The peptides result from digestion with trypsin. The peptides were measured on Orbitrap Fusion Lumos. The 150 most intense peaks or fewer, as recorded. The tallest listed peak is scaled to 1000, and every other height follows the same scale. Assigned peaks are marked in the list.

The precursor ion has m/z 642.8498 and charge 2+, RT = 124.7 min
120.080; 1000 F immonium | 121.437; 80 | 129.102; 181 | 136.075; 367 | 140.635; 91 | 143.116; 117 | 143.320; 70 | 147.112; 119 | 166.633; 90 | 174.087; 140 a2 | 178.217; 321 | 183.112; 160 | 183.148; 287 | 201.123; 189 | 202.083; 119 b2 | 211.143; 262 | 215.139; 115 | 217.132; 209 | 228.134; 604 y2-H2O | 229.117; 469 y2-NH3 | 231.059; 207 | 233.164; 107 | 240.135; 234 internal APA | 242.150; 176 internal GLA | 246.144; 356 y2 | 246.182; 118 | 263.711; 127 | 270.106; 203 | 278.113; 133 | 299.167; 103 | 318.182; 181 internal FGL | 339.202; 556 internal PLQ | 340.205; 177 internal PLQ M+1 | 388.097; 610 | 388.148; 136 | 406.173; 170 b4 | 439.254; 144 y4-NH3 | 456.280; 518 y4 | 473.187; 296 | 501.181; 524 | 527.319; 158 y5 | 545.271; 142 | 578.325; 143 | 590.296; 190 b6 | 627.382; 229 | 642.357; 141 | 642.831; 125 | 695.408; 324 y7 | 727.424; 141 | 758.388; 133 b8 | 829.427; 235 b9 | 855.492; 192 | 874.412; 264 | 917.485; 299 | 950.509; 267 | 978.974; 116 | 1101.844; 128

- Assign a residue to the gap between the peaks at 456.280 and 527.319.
  The gap comes to 71.039. The residue that fits is alanine (A), residue mass 71.037.

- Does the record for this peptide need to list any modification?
  No, none.

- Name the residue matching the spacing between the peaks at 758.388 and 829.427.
  Gap: 71.039 | Match: alanine (A) | Residue mass: 71.037

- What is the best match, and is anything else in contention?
  NSFGLAPAAPLQV
Match confidence: 0.99
Other contenders: -

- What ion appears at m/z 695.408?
  m/z 695.408 is due to y7, that is, the last 7 residues (PAAPLQV), charge 1+.

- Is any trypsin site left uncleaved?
  Zero.

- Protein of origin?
  AP-1 complex subunit beta-1 (AP1B1, Q10567), residues 769 to 781.

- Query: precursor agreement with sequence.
  Since the calculated m/z is 642.8510, the error works out to -1.8 ppm.